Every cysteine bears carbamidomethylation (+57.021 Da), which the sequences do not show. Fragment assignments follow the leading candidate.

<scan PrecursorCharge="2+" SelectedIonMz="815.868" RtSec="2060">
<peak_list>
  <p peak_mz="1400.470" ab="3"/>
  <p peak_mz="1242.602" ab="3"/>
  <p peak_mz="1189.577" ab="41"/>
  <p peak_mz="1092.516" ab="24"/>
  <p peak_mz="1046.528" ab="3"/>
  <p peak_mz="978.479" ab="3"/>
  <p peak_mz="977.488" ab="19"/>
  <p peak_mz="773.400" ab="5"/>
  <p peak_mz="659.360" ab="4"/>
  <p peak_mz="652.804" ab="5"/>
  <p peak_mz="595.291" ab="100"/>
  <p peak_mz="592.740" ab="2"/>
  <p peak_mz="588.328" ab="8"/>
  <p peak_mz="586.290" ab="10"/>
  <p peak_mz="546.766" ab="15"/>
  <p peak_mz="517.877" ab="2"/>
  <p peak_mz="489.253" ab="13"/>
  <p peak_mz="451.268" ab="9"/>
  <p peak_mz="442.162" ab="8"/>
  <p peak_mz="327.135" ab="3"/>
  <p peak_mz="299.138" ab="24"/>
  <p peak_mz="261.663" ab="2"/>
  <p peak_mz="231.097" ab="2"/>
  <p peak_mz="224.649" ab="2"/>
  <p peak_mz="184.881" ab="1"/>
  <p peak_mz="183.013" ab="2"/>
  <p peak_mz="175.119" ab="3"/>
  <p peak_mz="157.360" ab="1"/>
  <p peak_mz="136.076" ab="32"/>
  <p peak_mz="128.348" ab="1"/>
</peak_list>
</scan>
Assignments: 136.076 (imm Y), 175.119 (y1+), 299.138 (a2+), 327.135 (b2+), 442.162 (b3+), 451.268 (y3+), 489.253 (y8++), 546.766 (y9++), 588.328 (y4+), 595.291 (y10++), 652.804 (y11++), 659.360 (y5+), 773.400 (y6+), 977.488 (y8+), 1092.516 (y9+), 1189.577 (y10+)
Candidates, best first: {"YYDPN(deam)GFNAHYLR": "firm"}
Mods: deamidation on N5
Formula: C76H99N19O22
Backbone bonds with an ion: 9 of 12
Source protein: Galactosylceramide sulfotransferase (GAL3ST1, Q99999)
Neutral mass: 1629.721 Da
Residues the ladder does not order: G6-F7, Y11-L12

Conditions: Sample: Homo sapiens. Protease used: trypsin. Fragmentation | HCD.